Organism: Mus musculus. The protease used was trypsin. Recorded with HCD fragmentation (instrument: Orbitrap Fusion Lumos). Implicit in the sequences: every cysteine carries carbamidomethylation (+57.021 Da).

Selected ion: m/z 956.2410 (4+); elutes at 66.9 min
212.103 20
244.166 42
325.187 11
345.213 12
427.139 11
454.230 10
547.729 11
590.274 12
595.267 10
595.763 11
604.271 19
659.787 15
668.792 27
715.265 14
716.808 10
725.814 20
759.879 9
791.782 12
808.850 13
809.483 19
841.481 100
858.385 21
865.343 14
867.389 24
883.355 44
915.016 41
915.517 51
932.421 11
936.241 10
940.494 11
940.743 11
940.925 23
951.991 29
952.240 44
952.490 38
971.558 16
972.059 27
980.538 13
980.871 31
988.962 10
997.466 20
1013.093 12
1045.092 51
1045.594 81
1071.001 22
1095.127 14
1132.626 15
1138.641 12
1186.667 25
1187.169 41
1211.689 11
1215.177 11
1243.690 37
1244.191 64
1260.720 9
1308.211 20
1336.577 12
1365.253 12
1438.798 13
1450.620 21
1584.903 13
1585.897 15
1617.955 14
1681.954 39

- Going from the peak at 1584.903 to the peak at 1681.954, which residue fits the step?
  The separation is 97.051, consistent with proline (P) at residue mass 97.053.

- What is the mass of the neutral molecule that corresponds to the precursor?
  Multiplying (m/z − 1.00728) by 4 gives a neutral mass of 3820.935 Da.

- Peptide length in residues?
  It has 34 residues.

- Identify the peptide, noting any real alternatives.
  ECHKCPAPNLEGGPSVFIFPPNIKDVLM[Oxidation]ISLTPK [0.99]

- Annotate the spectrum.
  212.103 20 internal-PN
244.166 42 y2
325.187 11 internal-PNL
345.213 12 y3
427.139 11 b3
454.230 10 internal-PNLE
547.729 11 b9++
590.274 12 n/a
595.267 10 b10-H2O++
595.763 11 b10-NH3++
604.271 19 b10++
659.787 15 b11-H2O++
668.792 27 b11++
715.265 14 b5
716.808 10 b13-H2O++
725.814 20 b13++
759.879 9 n/a
791.782 12 n/a
808.850 13 b15-H2O++
809.483 19 y15-CH4SO++
841.481 100 y15++
858.385 21 b16-H2O++
865.343 14 b7-H2O
867.389 24 b16++
883.355 44 b7
915.016 41 y16++
915.517 51 y16++ 13C
932.421 11 n/a
936.241 10 n/a
940.494 11 n/a
940.743 11 n/a
940.925 23 b17++
951.991 29 precursor-NH3++++
952.240 44 precursor-NH3++++ 13C
952.490 38 precursor-NH3++++ 13C2
971.558 16 y17++
972.059 27 y17++ 13C
980.538 13 y27+++
980.871 31 y27+++ 13C
988.962 10 b18-NH3++
997.466 20 b18++
1013.093 12 y18-CH4SO++
1045.092 51 y18++
1045.594 81 y18++ 13C
1071.001 22 b19++
1095.127 14 n/a
1132.626 15 y10
1138.641 12 n/a
1186.667 25 y21++
1187.169 41 y21++ 13C
1211.689 11 y23-CH4SO++
1215.177 11 y22++
1243.690 37 y23++
1244.191 64 y23++ 13C
1260.720 9 y11
1308.211 20 y24++
1336.577 12 b11
1365.253 12 n/a
1438.798 13 n/a
1450.620 21 b13
1584.903 13 y14
1585.897 15 y14 13C
1617.955 14 y15-CH4SO
1681.954 39 y15

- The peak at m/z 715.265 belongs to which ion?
  The signal at m/z 715.265 corresponds to b5, namely the first 5 residues (ECHKC), charge 1+.

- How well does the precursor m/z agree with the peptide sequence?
  The m/z should be 956.2411 in theory, so the error is -0.1 ppm.

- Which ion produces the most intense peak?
  The signal at m/z 841.481 corresponds to y15++, namely the last 15 residues (PPNIKDVLMISLTPK), charge 2+.

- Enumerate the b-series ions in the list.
  b3, b5, b7, b9, b10, b11, b13, b16, b17, b18 and b19.